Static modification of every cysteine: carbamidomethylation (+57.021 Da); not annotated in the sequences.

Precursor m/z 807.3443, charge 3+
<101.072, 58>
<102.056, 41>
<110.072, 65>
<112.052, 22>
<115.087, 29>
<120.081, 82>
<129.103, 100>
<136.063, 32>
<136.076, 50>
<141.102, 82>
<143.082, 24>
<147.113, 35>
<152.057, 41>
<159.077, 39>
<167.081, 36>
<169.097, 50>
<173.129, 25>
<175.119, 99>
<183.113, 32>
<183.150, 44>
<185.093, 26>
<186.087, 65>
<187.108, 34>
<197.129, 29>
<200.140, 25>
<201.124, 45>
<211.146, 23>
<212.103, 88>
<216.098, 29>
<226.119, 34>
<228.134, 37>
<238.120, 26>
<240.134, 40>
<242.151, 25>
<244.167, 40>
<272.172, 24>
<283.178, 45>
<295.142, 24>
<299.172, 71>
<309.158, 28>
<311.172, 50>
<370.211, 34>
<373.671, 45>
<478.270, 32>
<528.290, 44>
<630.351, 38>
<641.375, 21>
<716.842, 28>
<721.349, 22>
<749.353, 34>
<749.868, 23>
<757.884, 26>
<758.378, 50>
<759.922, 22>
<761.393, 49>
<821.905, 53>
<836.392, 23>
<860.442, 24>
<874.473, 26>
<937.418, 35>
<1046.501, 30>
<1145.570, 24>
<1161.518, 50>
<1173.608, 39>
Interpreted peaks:
175.12	y1
721.35	y6
937.42	y8
1161.52	y10
716.84	y13++
821.91	y15++
143.08	b2
212.10	b3-H3PO4
311.17	b4-H3PO4
115.09	a2
101.07	imm(Q)
102.06	imm(E)
110.07	imm(H)
Top candidate: AAS[Phospho]VAS[Phospho]MPISAISHTDTQESTR
Reliability: very likely, 90%
Modified residues: phosphorylation on S3 and phosphorylation on S6 | Calculated monoisotopic mass: 2419.0128 Da | Error: -0.7 ppm | Explained intensity: 25% | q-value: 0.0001 | Taxon: Neurospora crassa | Measured neutral mass: 2419.011 Da

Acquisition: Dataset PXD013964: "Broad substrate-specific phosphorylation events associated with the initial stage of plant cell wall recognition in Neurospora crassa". The sample derives from Neurospora crassa. Cleaved with trypsin. Instrument used: Q Exactive.